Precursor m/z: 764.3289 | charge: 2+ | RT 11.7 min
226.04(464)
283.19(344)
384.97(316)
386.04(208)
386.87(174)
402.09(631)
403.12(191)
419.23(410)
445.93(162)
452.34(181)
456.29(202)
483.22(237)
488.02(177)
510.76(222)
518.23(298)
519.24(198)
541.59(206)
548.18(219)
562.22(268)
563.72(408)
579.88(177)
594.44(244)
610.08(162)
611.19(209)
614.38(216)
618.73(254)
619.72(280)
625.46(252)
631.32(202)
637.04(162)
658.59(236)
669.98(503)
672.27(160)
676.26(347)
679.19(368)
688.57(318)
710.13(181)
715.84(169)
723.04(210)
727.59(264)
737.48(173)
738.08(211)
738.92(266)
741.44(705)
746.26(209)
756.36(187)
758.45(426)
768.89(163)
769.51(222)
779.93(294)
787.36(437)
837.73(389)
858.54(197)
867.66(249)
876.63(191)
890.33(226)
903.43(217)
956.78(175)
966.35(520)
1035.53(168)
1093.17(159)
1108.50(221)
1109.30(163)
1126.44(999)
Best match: HSQTTDAPQC[Carbamidomethyl]PQGT
Probability correct: 90%
Close rivals: none in contention
Monoisotopic mass: 1526.6420 Da; Share of listed intensity explained: 30%; Bond coverage: 5 of 13; Measured neutral mass: 1526.643 Da; Cleavage: one end was not made by the enzyme; Residues whose order the peaks leave open: H1-D6, P8-Q9, P11-Q12, G13-T14
Peak identities:
226.04(464) "?"
283.19(344) "?"
384.97(316) "?"
386.04(208) "?"
386.87(174) "?"
402.09(631) "y4"
403.12(191) "y4 iso1"
419.23(410) "?"
445.93(162) "?"
452.34(181) "?"
456.29(202) "?"
483.22(237) "?"
488.02(177) "?"
510.76(222) "?"
518.23(298) "?"
519.24(198) "?"
541.59(206) "?"
548.18(219) "?"
562.22(268) "y5"
563.72(408) "b10 2+"
579.88(177) "?"
594.44(244) "?"
610.08(162) "?"
611.19(209) "?"
614.38(216) "?"
618.73(254) "?"
619.72(280) "?"
625.46(252) "?"
631.32(202) "?"
637.04(162) "?"
658.59(236) "?"
669.98(503) "?"
672.27(160) "y6-H2O"
676.26(347) "b12 2+"
679.19(368) "?"
688.57(318) "?"
710.13(181) "?"
715.84(169) "?"
723.04(210) "?"
727.59(264) "?"
737.48(173) "?"
738.08(211) "?"
738.92(266) "?"
741.44(705) "b7"
746.26(209) "?"
756.36(187) "?"
758.45(426) "?"
768.89(163) "?"
769.51(222) "?"
779.93(294) "?"
787.36(437) "y7"
837.73(389) "?"
858.54(197) "y8"
867.66(249) "?"
876.63(191) "?"
890.33(226) "?"
903.43(217) "?"
956.78(175) "?"
966.35(520) "b9"
1035.53(168) "?"
1093.17(159) "?"
1108.50(221) "b10-H2O"
1109.30(163) "b10-H2O iso1"
1126.44(999) "b10"

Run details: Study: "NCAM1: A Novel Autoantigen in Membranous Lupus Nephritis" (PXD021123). organism=Homo sapiens. The peptides result from digestion with trypsin. The measurements used Orbitrap Fusion Lumos as the mass spectrometer and HCD for fragmentation. Low-resolution MS/MS; allow 0.5 m/z on fragment masses.